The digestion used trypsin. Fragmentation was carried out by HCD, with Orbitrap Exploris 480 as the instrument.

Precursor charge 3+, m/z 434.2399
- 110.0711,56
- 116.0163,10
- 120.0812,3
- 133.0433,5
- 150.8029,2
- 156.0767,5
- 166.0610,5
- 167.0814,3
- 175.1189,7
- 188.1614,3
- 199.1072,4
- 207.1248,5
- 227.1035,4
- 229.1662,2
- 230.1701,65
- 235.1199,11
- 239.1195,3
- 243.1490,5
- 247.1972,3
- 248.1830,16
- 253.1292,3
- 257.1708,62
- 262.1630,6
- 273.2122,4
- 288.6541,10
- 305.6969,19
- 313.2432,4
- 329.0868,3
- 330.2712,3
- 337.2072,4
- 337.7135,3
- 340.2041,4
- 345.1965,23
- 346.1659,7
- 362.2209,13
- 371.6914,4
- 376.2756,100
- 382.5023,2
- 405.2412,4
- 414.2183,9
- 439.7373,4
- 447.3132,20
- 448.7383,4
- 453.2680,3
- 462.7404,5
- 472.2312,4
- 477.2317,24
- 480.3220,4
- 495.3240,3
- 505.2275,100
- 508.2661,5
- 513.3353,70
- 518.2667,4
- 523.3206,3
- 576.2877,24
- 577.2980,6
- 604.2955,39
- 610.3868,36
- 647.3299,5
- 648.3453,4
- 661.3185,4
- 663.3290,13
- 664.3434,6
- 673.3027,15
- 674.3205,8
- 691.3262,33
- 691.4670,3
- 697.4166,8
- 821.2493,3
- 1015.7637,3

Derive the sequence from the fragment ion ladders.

The precursor has m/z 434.2399 and charge 3+, which gives a neutral mass of 1299.698 Da.

Beginning at water plus a proton (19.018), read the y ions from the C-terminus:
y1 376.2756: +357.2578 = K(+229.16)
y2 513.3353: +137.0597 = H
y3 610.3868: +97.0515 = P
y4 697.4166: +87.0298 = S
From: last y ion; to: whole peptide (MH+); difference: 603.29 = a stretch of undetermined residues

b ions read from the N-terminal end; the starting point is a proton (1.007):
b1 345.1965: +344.1892 = D with the terminal +229.16
b2 505.2275: +160.0310 = C(+57.02)
b3 604.2955: +99.0680 = V
b4 691.3262: +87.0307 = S
Mass difference, last b ion to MH+ minus H2O: 591.37 = a stretch of undetermined residues

Result: (tmt)-DC(cam)VSPHK(tmt), 1299.701 Da (calculated).

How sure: confident, 99%
Ion assignments:
* 376.28 = y1 +K(tmt)
* 513.34 = y2 +H
* 257.17 = y2²⁺
* 610.39 = y3 +P
* 305.70 = y3²⁺
* 697.42 = y4 +S
* 345.20 = b1 +(tmt)-D
* 505.23 = b2 +C(cam)
* 604.30 = b3 +V
* 691.33 = b4 +S
* 495.32 = y2-H2O
* 340.20 = y4-H2O²⁺
* 477.23 = a2
* 663.33 = a4
* 207.12 = PH-CO internal
* 235.12 = PH internal
* 110.07 = imm H
* 133.04 = imm C(cam)
* 230.17 = tag ion